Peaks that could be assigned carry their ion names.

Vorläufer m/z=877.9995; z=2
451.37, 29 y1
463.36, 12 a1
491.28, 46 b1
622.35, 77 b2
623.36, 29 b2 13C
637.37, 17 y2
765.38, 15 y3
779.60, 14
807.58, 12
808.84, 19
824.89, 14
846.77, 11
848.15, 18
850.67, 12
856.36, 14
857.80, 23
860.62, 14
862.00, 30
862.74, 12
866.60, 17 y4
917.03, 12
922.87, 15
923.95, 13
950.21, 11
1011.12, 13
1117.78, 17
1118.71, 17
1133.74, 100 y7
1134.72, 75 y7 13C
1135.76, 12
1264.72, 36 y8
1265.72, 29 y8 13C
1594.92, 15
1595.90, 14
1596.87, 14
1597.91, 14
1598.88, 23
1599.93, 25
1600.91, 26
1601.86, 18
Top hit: [TMTpro]-WMPGITQWK[TMTpro]
Chance of being right: 99%
PTMs: a TMTpro tag on the N-terminus and a TMTpro tag on K9
Formula: C71[13C]14H129N15[15N]4O18S
Monoisotopic mass: 1753.9835 Da
Error: +0.6 ppm
Bonds covered: 6 of 8
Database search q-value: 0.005
Protein match: RNA cytosine C(5)-methyltransferase NSUN2 (NSUN2, Q08J23)
Protein positions: 357-365
Protein's organism: Homo sapiens
Order not shown by the fragments: P3-I5

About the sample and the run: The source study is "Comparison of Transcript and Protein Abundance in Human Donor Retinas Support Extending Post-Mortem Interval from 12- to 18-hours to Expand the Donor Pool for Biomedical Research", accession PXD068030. Origin (species): Homo sapiens. Conditions of this sample: material: retina (macular punch inferior to fovea); mixed in multiplex: post-mortem interval 12 h and 18 h, 7 donors; fraction: high pH fraction 40% acetonitrile. The protease here was trypsin. Acquired on Orbitrap Eclipse with CID. Fragments were measured at unit resolution, so match them within 0.5 m/z.